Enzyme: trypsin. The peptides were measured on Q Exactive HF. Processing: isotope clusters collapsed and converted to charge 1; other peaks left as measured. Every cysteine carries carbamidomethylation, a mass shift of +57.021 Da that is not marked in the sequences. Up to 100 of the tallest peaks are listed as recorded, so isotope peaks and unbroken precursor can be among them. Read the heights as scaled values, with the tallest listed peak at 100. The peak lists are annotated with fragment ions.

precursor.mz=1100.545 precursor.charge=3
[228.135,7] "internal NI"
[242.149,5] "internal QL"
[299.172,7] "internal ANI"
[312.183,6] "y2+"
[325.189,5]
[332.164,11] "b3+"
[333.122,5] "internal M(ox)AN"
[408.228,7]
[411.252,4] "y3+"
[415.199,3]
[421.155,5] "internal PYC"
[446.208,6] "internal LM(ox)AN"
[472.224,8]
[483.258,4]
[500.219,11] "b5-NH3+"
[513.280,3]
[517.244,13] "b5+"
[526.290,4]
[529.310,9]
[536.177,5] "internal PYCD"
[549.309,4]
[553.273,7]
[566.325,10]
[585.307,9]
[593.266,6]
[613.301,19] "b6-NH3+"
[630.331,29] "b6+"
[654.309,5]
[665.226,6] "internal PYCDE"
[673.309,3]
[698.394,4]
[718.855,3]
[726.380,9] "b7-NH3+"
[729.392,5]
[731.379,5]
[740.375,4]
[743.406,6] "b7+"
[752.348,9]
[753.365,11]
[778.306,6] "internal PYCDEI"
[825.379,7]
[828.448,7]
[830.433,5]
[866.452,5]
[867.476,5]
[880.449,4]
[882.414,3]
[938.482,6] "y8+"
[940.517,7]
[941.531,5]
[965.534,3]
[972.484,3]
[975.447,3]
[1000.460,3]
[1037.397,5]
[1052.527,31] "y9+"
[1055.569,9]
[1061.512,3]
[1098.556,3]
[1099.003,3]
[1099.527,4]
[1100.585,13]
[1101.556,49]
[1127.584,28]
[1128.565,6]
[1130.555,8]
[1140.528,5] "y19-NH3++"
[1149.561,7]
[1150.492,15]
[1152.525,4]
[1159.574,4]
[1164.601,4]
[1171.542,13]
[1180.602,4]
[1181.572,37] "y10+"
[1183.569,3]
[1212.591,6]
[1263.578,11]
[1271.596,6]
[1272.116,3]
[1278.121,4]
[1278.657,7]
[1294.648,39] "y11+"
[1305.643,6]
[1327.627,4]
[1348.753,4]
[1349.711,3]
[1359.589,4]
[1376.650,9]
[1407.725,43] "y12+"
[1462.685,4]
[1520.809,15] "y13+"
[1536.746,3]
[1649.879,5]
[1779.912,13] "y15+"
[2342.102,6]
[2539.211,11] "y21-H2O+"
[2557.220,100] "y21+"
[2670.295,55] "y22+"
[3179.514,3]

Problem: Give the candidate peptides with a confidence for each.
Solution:
1) ALM(ox)ANILPYCDEIMQLLLENLGNENVHR [confident, 99%]

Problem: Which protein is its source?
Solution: Importin subunit beta-1 (kpnb1, A0A0R4IMZ8), residues 680 to 707.

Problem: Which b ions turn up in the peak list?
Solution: b3, b5, b6 and b7.

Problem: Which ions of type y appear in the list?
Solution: y2, y3, y8, y9, y10, y11, y12, y13, y15, y21 and y22.

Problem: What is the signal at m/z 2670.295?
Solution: The peak at m/z 2670.295 belongs to y22+, i.e. the last 22 residues (LPYCDEIMQLLLENLGNENVHR), charge 1+.